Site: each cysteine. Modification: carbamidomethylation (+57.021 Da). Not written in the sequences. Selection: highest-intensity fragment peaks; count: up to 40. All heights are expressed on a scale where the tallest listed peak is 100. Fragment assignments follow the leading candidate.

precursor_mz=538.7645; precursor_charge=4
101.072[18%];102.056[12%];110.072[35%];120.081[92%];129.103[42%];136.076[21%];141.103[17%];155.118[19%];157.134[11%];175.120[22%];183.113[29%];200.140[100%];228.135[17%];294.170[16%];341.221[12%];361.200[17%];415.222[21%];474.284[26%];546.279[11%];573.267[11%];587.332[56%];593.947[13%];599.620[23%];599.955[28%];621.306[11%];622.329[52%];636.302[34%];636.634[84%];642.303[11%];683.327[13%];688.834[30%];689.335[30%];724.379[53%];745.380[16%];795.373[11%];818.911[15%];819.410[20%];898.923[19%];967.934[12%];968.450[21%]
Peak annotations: y1 +R 175.120, y2 +W 361.200, y3 +L 474.284, y5 +SY 724.379, y10(2+) 688.834, y11(2+) +L 745.380, y12(2+) +F 818.911, y12(3+) 546.279, y13(2+) +C 898.923, y13(3+) 599.620, y14(3+) +Q 642.303, b2 +NL 228.135, a2 200.140, imm Q 101.072, imm E 102.056, imm H 110.072, imm F 120.081, imm Y 136.076, y13(3+) iso1 599.955, y10(2+) iso1 689.335, y12(2+) iso1 819.410
Call: NLQCFLHEEEKSYLWR
Confidence: 99%
Other possibilities: none found
Modifications: only the fixed ones
Molecular formula: C97H142N26O28S
Calculated monoisotopic mass: 2151.0208 Da
Share of listed intensity explained: 56%
Organism: Homo sapiens
Precursor neutral mass: 2151.029 Da
Residues whose order the peaks leave open: N1-L2, H7-K11, S12-Y13

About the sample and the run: The specimen is from Homo sapiens. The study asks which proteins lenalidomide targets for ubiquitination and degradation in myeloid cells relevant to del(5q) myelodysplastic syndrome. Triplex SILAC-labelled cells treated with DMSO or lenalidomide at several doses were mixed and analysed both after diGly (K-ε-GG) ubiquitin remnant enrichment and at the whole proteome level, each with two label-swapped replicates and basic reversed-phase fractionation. Experimental condition: extract: whole proteome; method: triplex SILAC (light/medium/heavy), basic reversed-phase fractionation, Q Exactive; silac mix: light DMSO, medium lenalidomide 1 uM, heavy lenalidomide 10 uM; fraction: 12. Enzyme: trypsin. The technique used to fragment the peptides was HCD.